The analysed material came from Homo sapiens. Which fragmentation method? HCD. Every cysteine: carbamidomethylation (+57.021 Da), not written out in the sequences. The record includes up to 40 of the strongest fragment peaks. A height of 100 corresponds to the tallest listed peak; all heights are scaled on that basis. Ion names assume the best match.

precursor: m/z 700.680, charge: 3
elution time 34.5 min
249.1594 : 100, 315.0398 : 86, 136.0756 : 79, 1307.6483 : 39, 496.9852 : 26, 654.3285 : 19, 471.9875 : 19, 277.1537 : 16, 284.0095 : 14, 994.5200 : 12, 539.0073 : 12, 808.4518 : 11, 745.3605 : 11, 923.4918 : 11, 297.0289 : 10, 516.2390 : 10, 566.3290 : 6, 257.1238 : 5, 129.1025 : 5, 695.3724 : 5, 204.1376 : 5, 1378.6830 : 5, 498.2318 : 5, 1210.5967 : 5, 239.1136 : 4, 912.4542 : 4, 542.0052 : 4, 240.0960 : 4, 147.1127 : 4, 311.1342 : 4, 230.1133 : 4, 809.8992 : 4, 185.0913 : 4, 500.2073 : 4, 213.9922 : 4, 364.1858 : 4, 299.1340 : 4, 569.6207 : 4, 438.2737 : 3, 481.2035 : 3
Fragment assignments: 147.1127 y1 +K; 438.2737 y3 +YK; 566.3290 y4 +Q; 695.3724 y5 +E; 808.4518 y6 +L; 923.4918 y7 +D; 994.5200 y8 +A; 1210.5967 y10 +SE; 1307.6483 y11 +P; 654.3285 y11++; 1378.6830 y12 +A; 277.1537 b2 +YI; 364.1858 b3 +S; 129.1025 y1-H2O; 745.3605 y13-NH3++; 249.1594 a2; 185.0913 internal-PS; 230.1133 internal-TQ; 257.1238 internal-QQ; 136.0756 imm Y
Proposed peptide: YISTQQAPSEADLEQYKK via the M+1 peak 0.90
Modifications: none; Theoretical neutral mass: 2098.0219 Da; Backbone bonds with an ion: 12 of 17; Organism: Homo sapiens; Order not shown by the fragments: Y1-I2, T4-Q6, S9-E10, Y16-K17